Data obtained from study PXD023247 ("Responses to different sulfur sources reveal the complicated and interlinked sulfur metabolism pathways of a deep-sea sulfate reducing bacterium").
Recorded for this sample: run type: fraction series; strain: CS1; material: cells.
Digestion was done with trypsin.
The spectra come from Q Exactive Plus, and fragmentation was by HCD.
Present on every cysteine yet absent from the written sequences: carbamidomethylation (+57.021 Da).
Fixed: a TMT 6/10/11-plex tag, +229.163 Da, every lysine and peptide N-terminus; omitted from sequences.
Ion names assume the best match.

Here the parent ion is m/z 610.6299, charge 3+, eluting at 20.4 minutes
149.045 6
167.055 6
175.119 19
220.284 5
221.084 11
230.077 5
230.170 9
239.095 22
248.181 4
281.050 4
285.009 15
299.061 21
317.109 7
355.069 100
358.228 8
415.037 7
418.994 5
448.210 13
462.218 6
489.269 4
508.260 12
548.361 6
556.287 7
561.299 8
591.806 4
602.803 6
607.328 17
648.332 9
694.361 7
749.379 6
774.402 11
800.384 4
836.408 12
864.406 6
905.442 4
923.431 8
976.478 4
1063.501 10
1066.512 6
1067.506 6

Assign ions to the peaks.
175.119 y1, 448.210 y4, 561.299 y5, 648.332 y6, 749.379 y7, 836.408 y8, 508.260 b2, 607.328 b3, 694.361 b4, 923.431 b6, 317.109 int. SND, 230.170 whole tag

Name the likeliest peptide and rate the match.
DYVSNDASTSLGSER
How sure: confident, 99%
Apparently also in the isolation window: QMVGEMAAR, 2+, precursor 611.32. Ions: 489.269 b2, 774.402 b5, 864.406 y8, 905.442 b6, 976.478 b7